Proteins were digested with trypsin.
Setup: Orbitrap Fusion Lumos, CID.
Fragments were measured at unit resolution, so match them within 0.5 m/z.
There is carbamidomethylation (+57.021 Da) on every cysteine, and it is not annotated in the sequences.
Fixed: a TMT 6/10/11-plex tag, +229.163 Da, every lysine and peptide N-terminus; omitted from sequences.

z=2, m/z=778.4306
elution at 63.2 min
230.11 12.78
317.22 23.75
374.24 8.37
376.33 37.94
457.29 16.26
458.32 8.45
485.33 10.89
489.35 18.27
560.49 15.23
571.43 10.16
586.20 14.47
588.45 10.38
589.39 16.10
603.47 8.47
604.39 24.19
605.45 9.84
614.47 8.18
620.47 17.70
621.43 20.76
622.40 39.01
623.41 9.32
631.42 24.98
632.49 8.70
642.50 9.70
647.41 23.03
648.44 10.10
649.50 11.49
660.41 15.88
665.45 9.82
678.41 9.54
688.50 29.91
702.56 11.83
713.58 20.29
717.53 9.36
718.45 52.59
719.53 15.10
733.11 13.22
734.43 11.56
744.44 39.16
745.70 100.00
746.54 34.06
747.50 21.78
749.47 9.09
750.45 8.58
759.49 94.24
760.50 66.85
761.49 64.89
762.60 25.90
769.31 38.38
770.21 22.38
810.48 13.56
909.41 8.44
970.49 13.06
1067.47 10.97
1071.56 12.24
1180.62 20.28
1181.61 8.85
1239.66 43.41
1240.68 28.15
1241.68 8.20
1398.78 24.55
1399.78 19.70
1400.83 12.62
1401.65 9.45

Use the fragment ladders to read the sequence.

Since the precursor at m/z 778.4306 has charge 2+, its neutral mass is 1554.847 Da.

y fragments, read from the C-terminus, starting with one water and one proton (19.018):
y1 376.33: +357.31 = K(+229.16)
y2 489.35: +113.02 = L/I
y3 560.49: +71.14 = A
y4 647.41: +86.92 = S
y5 810.48: +163.07 = Y
y6 970.49: +160.01 = C(+57.02)
y7 1071.56: +101.07 = T
y9 1239.66: +168.10 = possibly A + P (order not shown)
From the final y ion to the whole peptide (MH+): 316.19 = S with the terminal +229.16

Series: b; read from: N-terminus; start: a proton (1.007):
b1 317.22: +316.21 = S with the terminal +229.16
b3 485.33: +168.11 = possibly A + P (order not shown)
b? 909.41: +424.08 = a stretch that the mass alone does not identify
b? 1067.47: +158.06 = possibly A + S, or G + T (order not shown)
b? 1180.62: +113.15 = L/I
Mass difference, last b ion to MH+ minus H2O: 357.22 = K(+229.16)

These singly charged ions give only part of the sequence: S(168.11 Da)TCYSALK. Leu and Ile weigh the same, so both are written L.

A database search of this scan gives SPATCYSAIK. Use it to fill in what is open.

Gap 168.11 -> PA (168.090)
Its calculated mass is 1554.848 Da, and the precursor gives 1554.847.

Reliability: 0.99
Assigned peaks: b1 317.22, y1 376.33, a3 457.29, b3 485.33, y2 489.35, y3 560.49, y9^2 620.47, y4 647.41, y4 iso1 648.44, precursor-H2O^2 769.31, y5 810.48, b6 909.41, y6 970.49, b8 1067.47, y7 1071.56, b9 1180.62, b9 iso1 1181.61, y9 1239.66, y9 iso1 1240.68